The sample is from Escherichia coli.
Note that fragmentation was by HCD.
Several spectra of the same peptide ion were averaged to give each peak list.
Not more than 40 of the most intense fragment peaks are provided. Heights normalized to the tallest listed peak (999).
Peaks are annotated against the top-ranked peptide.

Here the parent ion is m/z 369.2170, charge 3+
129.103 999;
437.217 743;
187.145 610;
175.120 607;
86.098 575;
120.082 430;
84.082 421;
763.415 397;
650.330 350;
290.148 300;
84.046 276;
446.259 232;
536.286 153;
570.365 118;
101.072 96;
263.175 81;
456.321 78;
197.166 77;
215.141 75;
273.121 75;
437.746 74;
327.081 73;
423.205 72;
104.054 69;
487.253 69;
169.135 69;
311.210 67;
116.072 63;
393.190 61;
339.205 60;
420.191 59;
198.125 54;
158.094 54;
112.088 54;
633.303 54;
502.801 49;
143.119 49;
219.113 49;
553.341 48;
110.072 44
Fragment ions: {"84.082": "K-NH3 immonium", "86.098": "L/I immonium", "112.088": "R-NH3 immonium", "120.082": "F immonium", "158.094": "y1-NH3", "175.120": "y1", "187.145": "a2", "215.141": "b2", "219.113": "y3++", "273.121": "y2-NH3", "290.148": "y2", "420.191": "y3-NH3", "437.217": "y3", "437.746": "y7-NH3++", "446.259": "y7++", "456.321": "b4", "502.801": "y8++", "536.286": "y4", "553.341": "b5-NH3", "570.365": "b5", "633.303": "y5-NH3", "650.330": "y5", "763.415": "y6"}
Rank 1: TLKINVFDR
Certainty: 99%
Chemical formula: C50H84N14O14
Calculated monoisotopic mass: 1104.6291 Da
Species: Escherichia coli
Residues whose order the peaks leave open: none